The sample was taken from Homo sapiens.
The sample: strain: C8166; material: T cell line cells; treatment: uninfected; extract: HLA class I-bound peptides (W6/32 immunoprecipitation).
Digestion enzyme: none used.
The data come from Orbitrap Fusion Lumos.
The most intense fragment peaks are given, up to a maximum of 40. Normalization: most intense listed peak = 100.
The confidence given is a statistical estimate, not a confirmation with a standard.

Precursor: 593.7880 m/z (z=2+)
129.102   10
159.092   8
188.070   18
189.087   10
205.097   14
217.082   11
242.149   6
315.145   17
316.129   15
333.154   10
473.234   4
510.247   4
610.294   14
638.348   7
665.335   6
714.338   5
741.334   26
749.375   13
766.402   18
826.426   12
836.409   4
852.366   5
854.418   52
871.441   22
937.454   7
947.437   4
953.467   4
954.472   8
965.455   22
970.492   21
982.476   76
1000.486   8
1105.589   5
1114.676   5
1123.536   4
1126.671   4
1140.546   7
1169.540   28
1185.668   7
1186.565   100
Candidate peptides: {"SEKQHMLQW": "firm, 99%"}
PTMs: none
Formula: C52H79N15O15S
Explained intensity: 70%
Protein: Biogenesis of lysosome-related organelles complex 1 subunit 5 (BLOC1S5, Q8TDH9)
Position in protein: 137-145
Residues whose order the peaks leave open: S1-E2, K3-Q4
Peak labels: y1+ +W (205.097) | y2+ +Q (333.154) | y5+ +HML (714.338) | y7+ +KQ (970.492) | b2+ +SE (217.082) | b4+ +KQ (473.234) | b5+ +H (610.294) | b6+ +M (741.334) | b7+ +L (854.418) | b8+ +Q (982.476) | y2-H2O+ (315.145) | y2-NH3+ (316.129) | y7-NH3+ (953.467) | b7-H2O+ (836.409) | b8-NH3+ (965.455) | a2+ (189.087) | a7+ (826.426) | precursor+ (1186.565) | internal-LQ (242.149) | internal-QHML (510.247) | immonium W (159.092)